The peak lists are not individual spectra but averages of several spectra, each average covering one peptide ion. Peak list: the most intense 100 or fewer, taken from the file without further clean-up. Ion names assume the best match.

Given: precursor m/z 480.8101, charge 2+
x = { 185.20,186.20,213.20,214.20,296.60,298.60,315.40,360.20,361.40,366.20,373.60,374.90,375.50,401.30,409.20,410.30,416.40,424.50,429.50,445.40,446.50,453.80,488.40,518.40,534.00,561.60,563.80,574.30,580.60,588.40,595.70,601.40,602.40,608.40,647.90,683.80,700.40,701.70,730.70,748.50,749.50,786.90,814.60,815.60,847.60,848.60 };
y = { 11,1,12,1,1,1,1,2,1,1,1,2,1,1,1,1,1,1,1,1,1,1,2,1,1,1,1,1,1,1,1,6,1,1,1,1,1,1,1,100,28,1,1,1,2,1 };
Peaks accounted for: y4 488.40; y5 +L 601.40; y6 +F 748.50; y7 +V 847.60; b2 +LV 213.20; a2 185.20; y5 isotope 602.40; y6 isotope 749.50; y7 isotope 848.60
Candidates, best first:
1. LVFLDLLK	confident, 99%
Explained intensity: 90%; Bond coverage: 4 of 7; Protein: Cleavage and polyadenylation factor complex subunit C74.02c (SPCC74.02c, O74535); Location: 232-239; Species: Schizosaccharomyces pombe

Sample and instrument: Species: Schizosaccharomyces pombe. Fragmentation was carried out by CID. Low-resolution MS/MS; allow 0.5 m/z on fragment masses.